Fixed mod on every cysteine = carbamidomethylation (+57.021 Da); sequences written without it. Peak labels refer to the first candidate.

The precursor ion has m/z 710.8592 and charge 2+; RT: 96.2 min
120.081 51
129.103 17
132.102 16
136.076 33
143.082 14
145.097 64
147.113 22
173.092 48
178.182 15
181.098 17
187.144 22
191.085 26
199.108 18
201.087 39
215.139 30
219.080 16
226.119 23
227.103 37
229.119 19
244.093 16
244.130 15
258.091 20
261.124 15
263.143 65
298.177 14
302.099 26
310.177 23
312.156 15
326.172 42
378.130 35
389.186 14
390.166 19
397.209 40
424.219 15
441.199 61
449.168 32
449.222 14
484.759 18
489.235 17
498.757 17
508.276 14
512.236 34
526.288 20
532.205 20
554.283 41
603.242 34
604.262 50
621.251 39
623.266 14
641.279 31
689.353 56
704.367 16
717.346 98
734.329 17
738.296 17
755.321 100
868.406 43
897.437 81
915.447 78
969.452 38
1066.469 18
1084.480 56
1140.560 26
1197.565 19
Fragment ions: 132.102 [y1 +L], 263.143 [y2 +M], 704.367 [y7], 261.124 [b2 +YP], 390.166 [b3 +E], 489.235 [b4 +V], 604.262 [b5 +D], 717.346 [b6 +L], 915.447 [b8 +PT], 389.186 [y4-H2O], 897.437 [b8-H2O], 1140.560 [b11-H2O], 689.353 [a6], 226.119 [int(VGS-H2O)], 244.130 [int(VGS)], 298.177 [int(PTV)], 326.172 [int(PEV)], 441.199 [int(PEVD)], 554.283 [int(PEVDL)], 136.076 [imm. Y]
Top candidate: YPEVDLPTVGSML (firm, 99%)
PTMs: none | Molecular formula: C64H101N13O21S | Calculated mass: 1419.6956 Da | Precursor mass error: +5.8 ppm | Matched intensity: 39% | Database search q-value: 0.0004 | Cleavage: one end was not made by the enzyme

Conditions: enzyme=trypsin. Peptides were fragmented with HCD and the spectra were recorded on Orbitrap Fusion Lumos.